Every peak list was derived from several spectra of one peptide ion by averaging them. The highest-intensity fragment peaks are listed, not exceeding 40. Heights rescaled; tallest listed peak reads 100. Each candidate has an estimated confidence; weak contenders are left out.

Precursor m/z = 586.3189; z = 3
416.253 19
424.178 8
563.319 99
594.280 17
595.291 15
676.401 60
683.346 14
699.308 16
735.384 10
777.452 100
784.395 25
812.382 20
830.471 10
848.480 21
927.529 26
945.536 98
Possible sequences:
#1 AFIGFFEPATLFIQR | 99%
Modified residues: none
Theoretical neutral mass: 1755.9348 Da
Backbone bonds with an ion: 7 of 14
Peaks accounted for: y6 777.45, y4 563.32, y8 945.54, y5 676.40, y8-18 927.53, a7 784.40, y7 848.48, b7 812.38, y3 416.25, b6 683.35, y7-18 830.47, int(FFE) 424.18

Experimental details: Sample species: Zea mays. Ions fragmented via CID.